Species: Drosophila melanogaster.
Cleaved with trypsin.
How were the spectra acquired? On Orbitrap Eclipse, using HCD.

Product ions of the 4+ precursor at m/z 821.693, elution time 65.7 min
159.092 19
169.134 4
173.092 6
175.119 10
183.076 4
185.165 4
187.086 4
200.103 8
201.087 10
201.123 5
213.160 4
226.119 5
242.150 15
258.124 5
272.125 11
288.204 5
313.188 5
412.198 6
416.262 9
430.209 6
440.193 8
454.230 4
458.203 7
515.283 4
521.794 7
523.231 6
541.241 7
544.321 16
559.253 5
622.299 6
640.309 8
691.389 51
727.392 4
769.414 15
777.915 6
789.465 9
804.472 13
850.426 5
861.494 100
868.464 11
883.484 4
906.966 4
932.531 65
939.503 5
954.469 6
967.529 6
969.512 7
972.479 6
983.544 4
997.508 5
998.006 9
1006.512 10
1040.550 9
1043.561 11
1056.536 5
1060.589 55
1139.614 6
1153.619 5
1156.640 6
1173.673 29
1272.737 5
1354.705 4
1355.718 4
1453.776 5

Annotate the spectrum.
159.092 = immonium W | 173.092 = a2 | 175.119 = y1 | 183.076 = b2-H2O | 185.165 = internal-VI-CO | 200.103 = internal-QA | 201.087 = b2 | 201.123 = internal-TV | 213.160 = internal-VI | 242.150 = internal-QI | 258.124 = internal-AW | 272.125 = b3 | 288.204 = y2 | 313.188 = internal-IQA | 416.262 = y3 | 430.209 = a4 | 440.193 = b4-H2O | 458.203 = b4 | 541.241 = b5-H2O | 544.321 = y4 | 559.253 = b5 | 640.309 = b6-H2O | 691.389 = y5 | 804.472 = y6 | 850.426 = b16++ | 861.494 = y7 | 906.966 = b17++ | 932.531 = y8 | 954.469 = b9-H2O | 972.479 = b9 | 997.508 = b19-H2O++ | 998.006 = b19-NH3++ | 1006.512 = b19++ | 1043.561 = y9-NH3 | 1060.589 = y9 | 1156.640 = y21++ | 1173.673 = y10 | 1272.737 = y11

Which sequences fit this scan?
EAAWTVSNITAGNQKQIQAVIQAGIFQQLR, very strong, 99%

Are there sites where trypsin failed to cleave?
1, located after K15.